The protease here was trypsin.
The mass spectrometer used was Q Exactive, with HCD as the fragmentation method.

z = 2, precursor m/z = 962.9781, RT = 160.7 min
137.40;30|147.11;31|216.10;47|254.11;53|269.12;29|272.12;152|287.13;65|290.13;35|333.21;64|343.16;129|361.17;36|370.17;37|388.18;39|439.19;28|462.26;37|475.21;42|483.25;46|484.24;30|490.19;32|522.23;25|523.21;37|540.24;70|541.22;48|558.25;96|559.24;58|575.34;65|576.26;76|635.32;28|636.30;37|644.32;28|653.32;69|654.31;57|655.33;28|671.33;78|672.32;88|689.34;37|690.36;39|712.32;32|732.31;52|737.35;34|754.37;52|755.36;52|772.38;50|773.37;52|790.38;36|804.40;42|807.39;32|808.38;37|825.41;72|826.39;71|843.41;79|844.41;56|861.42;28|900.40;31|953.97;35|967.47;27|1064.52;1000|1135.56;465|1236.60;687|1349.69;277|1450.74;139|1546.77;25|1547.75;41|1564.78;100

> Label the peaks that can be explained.
- 147.11: y1 +K
- 333.21: y3 +SV
- 462.26: y4 +E
- 575.34: y5 +L
- 690.36: y6 +D
- 804.40: y7 +N
- 967.47: y8 +Y
- 1064.52: y9 +P
- 1135.56: y10 +A
- 1236.60: y11 +T
- 1349.69: y12 +L
- 1450.74: y13 +T
- 1564.78: y14 +N
- 290.13: b3 +STT
- 361.17: b4 +A
- 475.21: b5 +N
- 576.26: b6 +T
- 689.34: b7 +L
- 861.42: b9 +TA
- 1546.77: y14-H2O
- 1547.75: y14-NH3
- 272.12: b3-H2O
- 343.16: b4-H2O
- 558.25: b6-H2O
- 559.24: b6-NH3
- 671.33: b7-H2O
- 672.32: b7-NH3
- 772.38: b8-H2O
- 773.37: b8-NH3
- 843.41: b9-H2O
- 844.41: b9-NH3
- 953.97: precursor-H2O^2
- 216.10: internal-NT
- 269.12: internal-TAN-H2O
- 287.13: internal-TAN
- 388.18: internal-TTAN
- 490.19: internal-PYND
- 732.31: internal-PYNDLE

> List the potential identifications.
STTANTLTAPYNDLESVK - very strong

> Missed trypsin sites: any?
Zero.

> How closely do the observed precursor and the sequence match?
Calculation gives m/z 962.9786, hence an error of -0.5 ppm.

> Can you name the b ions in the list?
b3, b4, b5, b6, b7 and b9.